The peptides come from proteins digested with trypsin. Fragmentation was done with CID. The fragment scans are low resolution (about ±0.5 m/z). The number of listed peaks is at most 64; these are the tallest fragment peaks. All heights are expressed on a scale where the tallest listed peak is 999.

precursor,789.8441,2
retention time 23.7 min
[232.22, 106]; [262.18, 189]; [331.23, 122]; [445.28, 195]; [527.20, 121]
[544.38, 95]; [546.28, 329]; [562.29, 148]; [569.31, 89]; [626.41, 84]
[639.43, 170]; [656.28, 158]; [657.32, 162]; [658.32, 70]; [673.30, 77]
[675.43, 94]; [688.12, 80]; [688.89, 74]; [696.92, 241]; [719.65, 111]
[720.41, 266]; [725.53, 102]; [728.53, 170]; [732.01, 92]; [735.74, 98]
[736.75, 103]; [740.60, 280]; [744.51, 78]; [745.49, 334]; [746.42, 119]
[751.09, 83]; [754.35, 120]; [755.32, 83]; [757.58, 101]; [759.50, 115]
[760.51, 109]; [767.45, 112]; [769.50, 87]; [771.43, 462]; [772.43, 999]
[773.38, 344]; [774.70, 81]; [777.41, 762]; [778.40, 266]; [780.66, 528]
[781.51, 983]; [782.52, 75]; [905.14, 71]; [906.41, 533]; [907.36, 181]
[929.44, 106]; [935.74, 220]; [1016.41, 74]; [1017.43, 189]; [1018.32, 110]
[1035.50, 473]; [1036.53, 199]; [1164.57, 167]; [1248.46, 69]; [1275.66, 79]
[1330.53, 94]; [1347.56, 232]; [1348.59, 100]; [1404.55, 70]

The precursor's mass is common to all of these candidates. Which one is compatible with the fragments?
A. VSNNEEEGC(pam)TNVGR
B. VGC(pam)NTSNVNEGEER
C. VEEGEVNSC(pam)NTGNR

Answer: A
A count of matched b and y ions gives 17 for A, 7 for B and 9 for C.

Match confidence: 90%
Peaks accounted for: 232.22: y2 | 331.23: y3 | 445.28: y4 | 527.20: b5-NH3 | 544.38: b5 | 546.28: y5 | 656.28: b6-NH3 | 673.30: b6 | 696.92: y12++ | 720.41: y6 | 740.60: y13++ | 777.41: y7 | 778.40: y7 M+1 | 780.66: precursor-H2O++ | 906.41: y8 | 907.36: y8 M+1 | 1016.41: b9-NH3 | 1017.43: y9-H2O | 1018.32: y9-H2O M+1 | 1035.50: y9 | 1036.53: y9 M+1 | 1164.57: y10 | 1248.46: b11 | 1330.53: b12-NH3 | 1347.56: b12 | 1348.59: b12 M+1 | 1404.55: b13